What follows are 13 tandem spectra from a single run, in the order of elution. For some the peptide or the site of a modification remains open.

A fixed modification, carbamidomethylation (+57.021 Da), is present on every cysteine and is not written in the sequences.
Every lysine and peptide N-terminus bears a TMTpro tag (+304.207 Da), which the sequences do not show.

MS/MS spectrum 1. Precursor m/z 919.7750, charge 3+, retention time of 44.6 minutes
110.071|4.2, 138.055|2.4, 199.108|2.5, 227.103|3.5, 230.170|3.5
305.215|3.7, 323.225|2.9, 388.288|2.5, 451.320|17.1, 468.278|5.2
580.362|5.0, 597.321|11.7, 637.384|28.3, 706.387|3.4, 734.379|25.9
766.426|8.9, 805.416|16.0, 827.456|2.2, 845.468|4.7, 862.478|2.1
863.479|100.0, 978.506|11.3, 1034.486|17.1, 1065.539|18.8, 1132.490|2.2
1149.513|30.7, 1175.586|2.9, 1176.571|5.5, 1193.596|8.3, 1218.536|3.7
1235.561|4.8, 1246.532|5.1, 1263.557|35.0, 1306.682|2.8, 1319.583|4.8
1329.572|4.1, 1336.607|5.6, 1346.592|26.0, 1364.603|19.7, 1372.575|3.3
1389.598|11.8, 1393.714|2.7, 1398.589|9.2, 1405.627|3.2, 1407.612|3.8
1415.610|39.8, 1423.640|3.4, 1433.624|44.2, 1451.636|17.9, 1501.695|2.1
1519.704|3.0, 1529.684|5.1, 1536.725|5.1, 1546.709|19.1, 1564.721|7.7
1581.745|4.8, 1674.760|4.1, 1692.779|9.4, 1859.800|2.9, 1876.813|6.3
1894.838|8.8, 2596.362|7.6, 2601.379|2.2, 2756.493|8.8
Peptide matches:
- YEHANDDNTSLQSDPEGEK	99%
Modified residues: only the fixed ones
Elemental formula: C103[13C]14H179N27[15N]4O45
Precursor error: +0.3 ppm
Bonds covered: 17 of 18
Organism: Rattus norvegicus
Assigned peaks: 451.320 = y1, 580.362 = y2, 637.384 = y3, 766.426 = y4, 863.479 = y5, 978.506 = y6, 1065.539 = y7, 1193.596 = y8, 1306.682 = y9, 1393.714 = y10, 468.278 = b1, 597.321 = b2, 734.379 = b3, 805.416 = b4, 1034.486 = b6, 1149.513 = b7, 1263.557 = b8, 1364.603 = b9, 1451.636 = b10, 1564.721 = b11, 1692.779 = b12, 1894.838 = b14, 845.468 = y5-H2O, 1175.586 = y8-H2O, 1176.571 = y8-NH3, 1132.490 = b7-NH3, 1246.532 = b8-NH3, 1346.592 = b9-H2O, 1433.624 = b10-H2O, 1546.709 = b11-H2O, 1674.760 = b12-H2O, 1876.813 = b14-H2O, 706.387 = a3, 1235.561 = a8, 1336.607 = a9, 1423.640 = a10, 1536.725 = a11, 199.108 = int. PE-CO, 227.103 = int. PE, 110.071 = imm(H), 305.215 = intact tag

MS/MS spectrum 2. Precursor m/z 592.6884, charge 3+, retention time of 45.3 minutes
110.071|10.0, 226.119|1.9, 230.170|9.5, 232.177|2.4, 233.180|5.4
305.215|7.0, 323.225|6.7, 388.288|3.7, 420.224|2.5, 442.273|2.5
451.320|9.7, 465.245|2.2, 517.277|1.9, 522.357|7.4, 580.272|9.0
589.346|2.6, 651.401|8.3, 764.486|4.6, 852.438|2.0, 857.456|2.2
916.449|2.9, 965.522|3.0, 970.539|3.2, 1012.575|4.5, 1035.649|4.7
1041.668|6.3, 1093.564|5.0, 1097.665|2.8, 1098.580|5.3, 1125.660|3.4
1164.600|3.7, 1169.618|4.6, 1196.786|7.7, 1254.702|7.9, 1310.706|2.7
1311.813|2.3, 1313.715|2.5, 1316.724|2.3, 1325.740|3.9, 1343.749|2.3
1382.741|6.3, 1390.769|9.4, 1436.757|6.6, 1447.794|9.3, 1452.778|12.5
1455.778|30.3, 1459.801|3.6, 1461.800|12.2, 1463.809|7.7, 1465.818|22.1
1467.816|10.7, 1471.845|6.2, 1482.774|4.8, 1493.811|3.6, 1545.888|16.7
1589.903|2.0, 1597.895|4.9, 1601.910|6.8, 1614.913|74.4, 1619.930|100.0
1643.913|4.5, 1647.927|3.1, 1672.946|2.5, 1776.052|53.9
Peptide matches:
- CDKIEAK	90%
Modified residues: only the fixed ones
Elemental formula: C59[13C]21H137N13[15N]6O22S
Precursor error: +0.0 ppm
Bonds covered: 6 of 6
Assigned peaks: 451.320 = y1, 522.357 = y2, 651.401 = y3, 764.486 = y4, 1196.786 = y5, 1311.813 = y6, 465.245 = b1, 580.272 = b2, 1012.575 = b3, 1125.660 = b4, 1254.702 = b5, 1325.740 = b6, 1097.665 = a4, 1776.052 = precursor, 305.215 = intact tag

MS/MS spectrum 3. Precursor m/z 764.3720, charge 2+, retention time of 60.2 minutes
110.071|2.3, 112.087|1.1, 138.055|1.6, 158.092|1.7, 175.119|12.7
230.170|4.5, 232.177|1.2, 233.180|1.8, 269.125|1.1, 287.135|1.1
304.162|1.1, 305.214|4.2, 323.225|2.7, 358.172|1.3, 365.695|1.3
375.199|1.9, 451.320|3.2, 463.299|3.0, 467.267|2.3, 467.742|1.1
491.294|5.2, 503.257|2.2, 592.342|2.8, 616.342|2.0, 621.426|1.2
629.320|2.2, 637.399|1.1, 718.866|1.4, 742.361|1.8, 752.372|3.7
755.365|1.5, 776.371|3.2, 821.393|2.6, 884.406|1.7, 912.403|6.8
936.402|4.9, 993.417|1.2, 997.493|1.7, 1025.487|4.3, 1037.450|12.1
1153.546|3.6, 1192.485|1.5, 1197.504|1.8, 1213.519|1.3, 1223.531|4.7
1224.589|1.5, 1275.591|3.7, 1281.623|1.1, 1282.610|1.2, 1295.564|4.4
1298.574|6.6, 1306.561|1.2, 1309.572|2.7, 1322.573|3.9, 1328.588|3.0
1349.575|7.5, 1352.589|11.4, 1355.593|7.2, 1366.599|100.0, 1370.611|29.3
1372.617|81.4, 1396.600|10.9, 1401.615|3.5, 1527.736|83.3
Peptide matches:
- WTCCLQAER	99%
Modified residues: only the fixed ones
Elemental formula: C58[13C]7H103N17[15N]2O19S2
Precursor error: -0.0 ppm
Bonds covered: 8 of 8
Organism: Rattus norvegicus
Assigned peaks: 175.119 = y1, 304.162 = y2, 375.199 = y3, 503.257 = y4, 616.342 = y5, 776.371 = y6, 936.402 = y7, 1037.450 = y8, 491.294 = b1, 592.342 = b2, 752.372 = b3, 912.403 = b4, 1025.487 = b5, 1153.546 = b6, 1224.589 = b7, 158.092 = y1-NH3, 287.135 = y2-NH3, 358.172 = y3-NH3, 463.299 = a1, 884.406 = a4, 997.493 = a5, 755.365 = precursor-H2O++, 1527.736 = precursor, 112.087 = imm(R-NH3), 305.214 = intact tag

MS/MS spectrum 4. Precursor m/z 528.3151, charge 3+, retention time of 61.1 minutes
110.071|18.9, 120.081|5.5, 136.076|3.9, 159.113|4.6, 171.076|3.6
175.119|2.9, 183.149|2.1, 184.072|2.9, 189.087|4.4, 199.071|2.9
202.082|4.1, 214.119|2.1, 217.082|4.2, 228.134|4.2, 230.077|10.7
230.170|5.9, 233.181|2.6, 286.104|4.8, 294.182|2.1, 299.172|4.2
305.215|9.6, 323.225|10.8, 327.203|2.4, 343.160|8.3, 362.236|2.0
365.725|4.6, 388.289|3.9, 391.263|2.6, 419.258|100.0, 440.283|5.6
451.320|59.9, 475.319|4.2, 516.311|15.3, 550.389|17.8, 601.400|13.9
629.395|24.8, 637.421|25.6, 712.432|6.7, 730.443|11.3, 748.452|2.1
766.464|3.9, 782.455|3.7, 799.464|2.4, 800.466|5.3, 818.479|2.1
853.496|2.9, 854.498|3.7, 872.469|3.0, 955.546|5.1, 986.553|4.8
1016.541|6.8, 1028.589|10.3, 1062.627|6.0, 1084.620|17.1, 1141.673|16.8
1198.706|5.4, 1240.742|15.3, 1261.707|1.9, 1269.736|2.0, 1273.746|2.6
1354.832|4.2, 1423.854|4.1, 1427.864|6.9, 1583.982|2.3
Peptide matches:
- NPLTSESVK	99%
Modified residues: only the fixed ones
Elemental formula: C57[13C]14H121N13[15N]4O22
Precursor error: +0.7 ppm
Bonds covered: 8 of 8
Organism: Rattus norvegicus
Assigned peaks: 451.320 = y1, 550.389 = y2, 637.421 = y3, 766.464 = y4, 853.496 = y5, 419.258 = b1, 516.311 = b2, 629.395 = b3, 730.443 = b4, 748.452 = y4-H2O, 712.432 = b4-H2O, 799.464 = b5-H2O, 391.263 = a1, 601.400 = a3, 171.076 = int. TS-H2O, 189.087 = int. TS, 199.071 = int. SE-H2O, 217.082 = int. SE, 305.215 = intact tag

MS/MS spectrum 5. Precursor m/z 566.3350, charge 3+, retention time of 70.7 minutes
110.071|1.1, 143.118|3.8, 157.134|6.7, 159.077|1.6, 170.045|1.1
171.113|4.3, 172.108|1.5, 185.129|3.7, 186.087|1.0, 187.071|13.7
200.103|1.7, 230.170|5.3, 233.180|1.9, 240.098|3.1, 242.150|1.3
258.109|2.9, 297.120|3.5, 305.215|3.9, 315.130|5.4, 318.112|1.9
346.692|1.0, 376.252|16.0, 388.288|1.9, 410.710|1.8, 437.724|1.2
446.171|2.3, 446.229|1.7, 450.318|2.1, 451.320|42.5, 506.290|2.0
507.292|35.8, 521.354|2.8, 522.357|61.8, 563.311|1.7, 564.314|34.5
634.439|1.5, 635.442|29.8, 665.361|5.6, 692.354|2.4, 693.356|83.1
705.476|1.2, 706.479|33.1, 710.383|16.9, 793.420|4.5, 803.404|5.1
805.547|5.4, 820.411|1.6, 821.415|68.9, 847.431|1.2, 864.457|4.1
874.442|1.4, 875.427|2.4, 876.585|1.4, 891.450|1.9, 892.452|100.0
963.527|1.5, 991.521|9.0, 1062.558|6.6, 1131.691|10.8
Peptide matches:
- AMGEQAVALAK	99%
Modified residues: only the fixed ones
Elemental formula: C62[13C]14H131N15[15N]4O21S
Precursor error: -0.4 ppm
Bonds covered: 10 of 10
Organism: Rattus norvegicus
Assigned peaks: 451.320 = y1, 522.357 = y2, 635.442 = y3, 706.479 = y4, 805.547 = y5, 876.585 = y6, 376.252 = b1, 507.292 = b2, 564.314 = b3, 693.356 = b4, 821.415 = b5, 892.452 = b6, 991.521 = b7, 1062.558 = b8, 803.404 = b5-H2O, 874.442 = b6-H2O, 875.427 = b6-NH3, 665.361 = a4, 793.420 = a5, 864.457 = a6, 963.527 = a7, 143.118 = int. AV-CO, 157.134 = int. AL-CO, 159.077 = int. GE-CO, 171.113 = int. AV, 172.108 = int. QA-CO, 185.129 = int. AL, 187.071 = int. GE, 200.103 = int. QA, 240.098 = int. EQ-H2O, 242.150 = int. AVA, 258.109 = int. EQ, 297.120 = int. GEQ-H2O, 315.130 = int. GEQ, 318.112 = int. MGE, 446.171 = int. MGEQ, 305.215 = intact tag

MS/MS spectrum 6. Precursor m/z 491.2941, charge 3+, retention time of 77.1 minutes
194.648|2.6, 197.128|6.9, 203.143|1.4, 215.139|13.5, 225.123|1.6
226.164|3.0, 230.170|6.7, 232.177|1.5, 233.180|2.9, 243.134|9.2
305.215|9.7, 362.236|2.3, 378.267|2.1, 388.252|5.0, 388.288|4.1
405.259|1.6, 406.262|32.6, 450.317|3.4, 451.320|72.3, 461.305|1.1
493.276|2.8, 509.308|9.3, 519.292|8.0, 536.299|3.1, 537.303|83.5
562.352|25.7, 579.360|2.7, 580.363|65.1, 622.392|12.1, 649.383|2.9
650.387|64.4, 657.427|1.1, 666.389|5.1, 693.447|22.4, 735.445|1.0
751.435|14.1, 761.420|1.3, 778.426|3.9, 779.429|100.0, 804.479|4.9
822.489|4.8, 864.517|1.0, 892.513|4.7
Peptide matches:
- TMLELEK	99%
Modified residues: only the fixed ones
Elemental formula: C53[13C]14H116N10[15N]4O19S
Precursor error: -0.6 ppm
Bonds covered: 6 of 6
Organism: Rattus norvegicus
Assigned peaks: 451.320 = y1, 226.164 = y1++, 580.363 = y2, 693.447 = y3, 822.489 = y4, 406.262 = b1, 537.303 = b2, 650.387 = b3, 779.429 = b4, 892.513 = b5, 562.352 = y2-H2O, 804.479 = y4-H2O, 519.292 = b2-H2O, 761.420 = b4-H2O, 378.267 = a1, 509.308 = a2, 622.392 = a3, 751.435 = a4, 864.517 = a5, 215.139 = int. LE-CO, 225.123 = int. LE-H2O, 243.134 = int. LE, 305.215 = intact tag

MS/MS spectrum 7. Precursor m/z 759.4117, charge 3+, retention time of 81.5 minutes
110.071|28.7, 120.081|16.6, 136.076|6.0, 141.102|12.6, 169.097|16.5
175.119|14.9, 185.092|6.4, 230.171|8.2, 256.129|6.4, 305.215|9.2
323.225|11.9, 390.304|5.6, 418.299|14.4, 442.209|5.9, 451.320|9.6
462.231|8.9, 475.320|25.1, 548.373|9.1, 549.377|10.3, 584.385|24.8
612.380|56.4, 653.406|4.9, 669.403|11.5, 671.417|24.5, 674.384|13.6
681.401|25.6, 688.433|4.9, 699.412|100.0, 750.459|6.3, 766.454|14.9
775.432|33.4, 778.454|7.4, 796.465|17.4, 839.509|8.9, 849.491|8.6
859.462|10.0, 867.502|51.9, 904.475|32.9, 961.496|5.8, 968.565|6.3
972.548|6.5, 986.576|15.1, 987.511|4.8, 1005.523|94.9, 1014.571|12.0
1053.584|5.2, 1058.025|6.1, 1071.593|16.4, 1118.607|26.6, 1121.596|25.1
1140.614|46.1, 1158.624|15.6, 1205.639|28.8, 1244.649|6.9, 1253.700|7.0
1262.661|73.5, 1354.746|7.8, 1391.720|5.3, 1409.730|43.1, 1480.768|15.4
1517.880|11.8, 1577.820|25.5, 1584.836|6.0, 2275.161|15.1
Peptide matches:
- LGHSPAFGSITETIVTGER	99%
Modified residues: only the fixed ones
Elemental formula: C94[13C]7H163N25[15N]2O32
Precursor error: -0.0 ppm
Bonds covered: 15 of 18
Organism: Rattus norvegicus
Assigned peaks: 175.119 = y1, 462.231 = y4, 674.384 = y6, 775.432 = y7, 904.475 = y8, 1005.523 = y9, 1118.607 = y10, 1205.639 = y11, 1262.661 = y12, 1409.730 = y13, 1480.768 = y14, 1577.820 = y15, 418.299 = b1, 475.320 = b2, 612.380 = b3, 699.412 = b4, 796.465 = b5, 867.502 = b6, 1014.571 = b7, 1071.593 = b8, 1158.624 = b9, 987.511 = y9-H2O, 1244.649 = y12-H2O, 1391.720 = y13-H2O, 681.401 = b4-H2O, 778.454 = b5-H2O, 849.491 = b6-H2O, 1053.584 = b8-H2O, 1140.614 = b9-H2O, 1253.700 = b10-H2O, 1354.746 = b11-H2O, 1584.836 = b13-H2O, 390.304 = a1, 584.385 = a3, 671.417 = a4, 839.509 = a6, 986.576 = a7, 141.102 = int. PA-CO, 169.097 = int. PA, 185.092 = int. SP, 256.129 = int. SPA, 110.071 = imm(H), 120.081 = imm(F), 305.215 = intact tag

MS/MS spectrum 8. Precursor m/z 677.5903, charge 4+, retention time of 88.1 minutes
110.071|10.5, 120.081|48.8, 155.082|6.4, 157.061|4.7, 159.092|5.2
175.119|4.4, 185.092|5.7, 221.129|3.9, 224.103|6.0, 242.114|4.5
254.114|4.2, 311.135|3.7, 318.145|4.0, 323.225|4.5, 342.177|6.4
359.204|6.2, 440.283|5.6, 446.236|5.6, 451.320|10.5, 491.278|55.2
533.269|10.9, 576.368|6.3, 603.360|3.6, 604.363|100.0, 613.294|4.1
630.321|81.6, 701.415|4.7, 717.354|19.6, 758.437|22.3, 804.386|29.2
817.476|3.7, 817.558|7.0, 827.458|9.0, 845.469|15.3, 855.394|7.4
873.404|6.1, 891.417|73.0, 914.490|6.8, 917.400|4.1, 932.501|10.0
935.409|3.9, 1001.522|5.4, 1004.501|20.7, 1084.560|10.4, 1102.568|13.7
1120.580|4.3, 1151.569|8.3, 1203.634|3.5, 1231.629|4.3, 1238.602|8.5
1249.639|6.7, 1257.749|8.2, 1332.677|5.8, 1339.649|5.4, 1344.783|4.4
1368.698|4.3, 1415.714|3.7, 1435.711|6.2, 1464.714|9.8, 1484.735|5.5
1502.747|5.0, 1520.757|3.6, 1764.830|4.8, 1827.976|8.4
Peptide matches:
- ADLPGSSSTFTTSFISSSPSSPSR	99%
Modified residues: only the fixed ones
Elemental formula: C110[13C]7H184N28[15N]2O43
Precursor error: +0.4 ppm
Bonds covered: 19 of 23
Organism: Rattus norvegicus
Assigned peaks: 175.119 = y1, 359.204 = y3, 446.236 = y4, 533.269 = y5, 630.321 = y6, 717.354 = y7, 804.386 = y8, 891.417 = y9, 1004.501 = y10, 1151.569 = y11, 1238.602 = y12, 1339.649 = y13, 491.278 = b2, 604.363 = b3, 701.415 = b4, 758.437 = b5, 845.469 = b6, 932.501 = b7, 1120.580 = b9, 1368.698 = b11, 342.177 = y3-NH3, 613.294 = y6-NH3, 873.404 = y9-H2O, 827.458 = b6-H2O, 914.490 = b7-H2O, 1001.522 = b8-H2O, 1102.568 = b9-H2O, 1249.639 = b10-H2O, 576.368 = a3, 817.476 = a6, 155.082 = int. PG, 185.092 = int. SP, 224.103 = int. PGS-H2O, 242.114 = int. PGS, 120.081 = imm(F)

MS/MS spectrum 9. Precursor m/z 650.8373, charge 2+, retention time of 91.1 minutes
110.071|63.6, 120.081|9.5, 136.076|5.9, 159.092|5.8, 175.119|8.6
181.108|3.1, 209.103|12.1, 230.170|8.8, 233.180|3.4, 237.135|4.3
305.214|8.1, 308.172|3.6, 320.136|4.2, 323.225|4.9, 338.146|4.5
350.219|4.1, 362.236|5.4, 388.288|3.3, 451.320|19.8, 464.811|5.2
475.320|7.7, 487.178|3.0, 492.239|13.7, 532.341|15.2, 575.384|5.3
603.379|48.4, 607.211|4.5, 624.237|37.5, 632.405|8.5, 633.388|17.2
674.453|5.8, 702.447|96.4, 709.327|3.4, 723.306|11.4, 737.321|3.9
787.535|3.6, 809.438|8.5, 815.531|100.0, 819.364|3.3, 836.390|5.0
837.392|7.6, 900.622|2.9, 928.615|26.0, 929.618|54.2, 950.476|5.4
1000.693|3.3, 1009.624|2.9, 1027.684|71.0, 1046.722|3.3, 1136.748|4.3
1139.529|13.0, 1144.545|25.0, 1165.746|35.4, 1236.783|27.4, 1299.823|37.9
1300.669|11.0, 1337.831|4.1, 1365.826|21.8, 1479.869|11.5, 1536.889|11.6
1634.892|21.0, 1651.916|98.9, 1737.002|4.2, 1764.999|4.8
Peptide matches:
- EFIDWMR	75%
Assigned peaks: 175.119 = y1, 492.239 = y3, 809.438 = b4, 1300.669 = precursor, 120.081 = imm(F), 159.092 = imm(W), 305.214 = intact tag

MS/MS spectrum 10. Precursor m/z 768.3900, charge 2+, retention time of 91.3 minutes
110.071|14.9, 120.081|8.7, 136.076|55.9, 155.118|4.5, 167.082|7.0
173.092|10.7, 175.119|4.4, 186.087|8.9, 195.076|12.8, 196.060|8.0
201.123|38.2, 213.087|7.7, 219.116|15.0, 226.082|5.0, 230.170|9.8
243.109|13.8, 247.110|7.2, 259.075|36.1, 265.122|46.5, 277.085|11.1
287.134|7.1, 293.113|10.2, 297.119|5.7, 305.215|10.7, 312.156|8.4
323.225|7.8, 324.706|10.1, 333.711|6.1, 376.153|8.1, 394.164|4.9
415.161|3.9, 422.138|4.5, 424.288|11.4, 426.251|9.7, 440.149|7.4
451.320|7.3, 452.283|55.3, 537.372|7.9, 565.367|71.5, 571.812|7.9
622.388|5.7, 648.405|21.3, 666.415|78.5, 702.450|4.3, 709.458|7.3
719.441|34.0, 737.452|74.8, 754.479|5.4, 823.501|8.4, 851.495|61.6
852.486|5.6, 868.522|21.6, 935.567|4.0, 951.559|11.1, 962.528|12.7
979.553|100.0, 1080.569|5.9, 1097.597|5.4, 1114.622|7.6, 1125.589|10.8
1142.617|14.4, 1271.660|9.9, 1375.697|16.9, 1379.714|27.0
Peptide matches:
- FITANQYEM[Oxidation]V	99%
Modified residues: oxidation on M9
Elemental formula: C63[13C]7H107N13[15N]2O21S
Precursor error: -0.5 ppm
Bonds covered: 8 of 9
Organism: Rattus norvegicus
Assigned peaks: 265.122 = y2, 394.164 = y3, 452.283 = b1, 565.367 = b2, 666.415 = b3, 737.452 = b4, 851.495 = b5, 979.553 = b6, 1142.617 = b7, 1271.660 = b8, 201.123 = y2-CH4SO, 247.110 = y2-H2O, 376.153 = y3-H2O, 648.405 = b3-H2O, 719.441 = b4-H2O, 962.528 = b6-NH3, 1125.589 = b7-NH3, 424.288 = a1, 537.372 = a2, 709.458 = a4, 823.501 = a5, 951.559 = a6, 1114.622 = a7, 173.092 = int. TA, 186.087 = int. AN, 243.109 = int. NQ, 259.075 = int. EM[Oxidation]-H2O, 277.085 = int. EM[Oxidation], 287.134 = int. TAN, 293.113 = int. YE, 422.138 = int. YEM[Oxidation]-H2O, 440.149 = int. YEM[Oxidation], 120.081 = imm(F), 136.076 = imm(Y), 305.215 = intact tag

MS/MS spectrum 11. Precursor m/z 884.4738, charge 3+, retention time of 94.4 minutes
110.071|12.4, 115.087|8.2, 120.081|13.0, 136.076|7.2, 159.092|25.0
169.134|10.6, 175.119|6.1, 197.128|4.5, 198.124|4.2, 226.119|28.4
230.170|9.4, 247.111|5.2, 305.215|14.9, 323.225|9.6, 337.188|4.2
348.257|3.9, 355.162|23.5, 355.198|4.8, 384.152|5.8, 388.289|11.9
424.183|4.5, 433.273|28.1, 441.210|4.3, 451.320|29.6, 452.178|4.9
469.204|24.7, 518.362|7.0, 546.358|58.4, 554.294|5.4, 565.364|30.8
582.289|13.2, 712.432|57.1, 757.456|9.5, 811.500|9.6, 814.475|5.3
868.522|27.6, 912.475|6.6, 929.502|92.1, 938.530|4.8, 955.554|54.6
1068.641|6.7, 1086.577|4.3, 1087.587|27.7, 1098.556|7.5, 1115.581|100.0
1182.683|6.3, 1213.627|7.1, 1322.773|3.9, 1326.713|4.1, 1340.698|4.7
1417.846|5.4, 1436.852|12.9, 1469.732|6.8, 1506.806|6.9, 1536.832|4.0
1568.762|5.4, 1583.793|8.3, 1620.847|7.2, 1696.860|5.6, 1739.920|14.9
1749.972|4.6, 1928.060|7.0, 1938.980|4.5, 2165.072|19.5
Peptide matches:
- QLPNGDWPQENISGVFNK	99%
Modified residues: only the fixed ones
Elemental formula: C107[13C]14H185N27[15N]4O35
Precursor error: -0.2 ppm
Bonds covered: 15 of 17
Organism: Rattus norvegicus
Assigned peaks: 451.320 = y1, 565.364 = y2, 712.432 = y3, 811.500 = y4, 868.522 = y5, 955.554 = y6, 1068.641 = y7, 1182.683 = y8, 1536.832 = y11, 433.273 = b1, 546.358 = b2, 757.456 = b4, 814.475 = b5, 929.502 = b6, 1115.581 = b7, 1340.698 = b9, 1469.732 = b10, 1583.793 = b11, 1696.860 = b12, 938.530 = y6-NH3, 912.475 = b6-NH3, 1098.556 = b7-NH3, 518.362 = a2, 1087.587 = a7, 198.124 = int. PQ-CO, 226.119 = int. PQ, 355.162 = int. PQE, 384.152 = int. PNGD, 469.204 = int. PQEN, 582.289 = int. PQENI, 120.081 = imm(F), 159.092 = imm(W), 305.215 = intact tag

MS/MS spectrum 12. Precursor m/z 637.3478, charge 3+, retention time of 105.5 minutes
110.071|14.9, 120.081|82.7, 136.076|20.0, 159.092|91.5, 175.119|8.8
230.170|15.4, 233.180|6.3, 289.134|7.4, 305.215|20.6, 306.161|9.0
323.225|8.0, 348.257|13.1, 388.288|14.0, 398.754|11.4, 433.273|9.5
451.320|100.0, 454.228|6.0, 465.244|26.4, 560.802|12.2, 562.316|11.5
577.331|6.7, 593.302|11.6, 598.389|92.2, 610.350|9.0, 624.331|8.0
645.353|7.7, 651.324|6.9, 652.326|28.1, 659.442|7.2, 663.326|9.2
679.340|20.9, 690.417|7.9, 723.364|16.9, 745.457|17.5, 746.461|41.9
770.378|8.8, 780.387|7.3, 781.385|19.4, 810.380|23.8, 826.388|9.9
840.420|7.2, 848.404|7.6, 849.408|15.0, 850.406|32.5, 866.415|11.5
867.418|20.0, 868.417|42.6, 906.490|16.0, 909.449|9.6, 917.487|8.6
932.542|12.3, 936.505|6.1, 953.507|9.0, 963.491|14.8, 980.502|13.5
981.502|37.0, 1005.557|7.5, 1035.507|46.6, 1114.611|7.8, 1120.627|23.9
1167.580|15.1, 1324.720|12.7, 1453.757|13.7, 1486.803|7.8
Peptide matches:
- CWAGSLWFFK	99%
Modified residues: only the fixed ones
Elemental formula: C81[13C]14H134N16[15N]4O19S
Precursor error: +0.5 ppm
Bonds covered: 6 of 9
Organism: Rattus norvegicus
Assigned peaks: 451.320 = y1, 598.389 = y2, 745.457 = y3, 465.244 = b1, 651.324 = b2, 866.415 = b5, 848.404 = b5-H2O, 120.081 = imm(F), 159.092 = imm(W), 305.215 = intact tag

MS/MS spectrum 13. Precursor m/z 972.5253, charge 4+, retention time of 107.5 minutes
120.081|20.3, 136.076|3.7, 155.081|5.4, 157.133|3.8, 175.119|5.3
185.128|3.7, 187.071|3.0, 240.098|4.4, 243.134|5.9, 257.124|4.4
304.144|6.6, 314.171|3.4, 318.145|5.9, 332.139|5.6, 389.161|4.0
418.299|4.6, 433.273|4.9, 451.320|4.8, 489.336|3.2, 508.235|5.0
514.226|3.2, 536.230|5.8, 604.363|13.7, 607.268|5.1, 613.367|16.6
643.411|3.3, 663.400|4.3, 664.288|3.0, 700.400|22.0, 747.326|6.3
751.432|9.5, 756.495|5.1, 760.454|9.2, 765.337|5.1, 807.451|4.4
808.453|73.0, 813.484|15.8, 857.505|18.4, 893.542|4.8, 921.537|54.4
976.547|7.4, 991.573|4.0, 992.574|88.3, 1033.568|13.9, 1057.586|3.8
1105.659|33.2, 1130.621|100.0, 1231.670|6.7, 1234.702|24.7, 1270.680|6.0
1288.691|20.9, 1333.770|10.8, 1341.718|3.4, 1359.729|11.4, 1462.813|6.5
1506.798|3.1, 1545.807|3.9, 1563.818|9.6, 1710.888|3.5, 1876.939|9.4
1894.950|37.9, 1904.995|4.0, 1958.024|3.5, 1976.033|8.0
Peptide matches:
- QPLLEDGFDTIPLMTPLDVNQLQFPPPDK	90%
Modified residues: only the fixed ones
Elemental formula: C166[13C]14H282N36[15N]4O52S
Precursor error: -0.1 ppm
Bonds covered: 9 of 28
Organism: Rattus norvegicus
Assigned peaks: 451.320 = y1, 663.400 = y3, 760.454 = y4, 857.505 = y5, 433.273 = b1, 643.411 = b3, 756.495 = b4, 1057.586 = b7, 1976.033 = b15, 1958.024 = b15-H2O, 120.081 = imm(F)

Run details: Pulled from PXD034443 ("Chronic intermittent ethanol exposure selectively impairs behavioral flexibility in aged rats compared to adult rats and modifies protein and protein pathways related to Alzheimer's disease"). Origin (species): Rattus norvegicus. Conditions of this sample: material: hippocampus; time: young adult (8 weeks old at start); tmt mix: ethanol gavage and water gavage rats; fraction: 5. The sample was digested using trypsin. Measured on Q Exactive HF.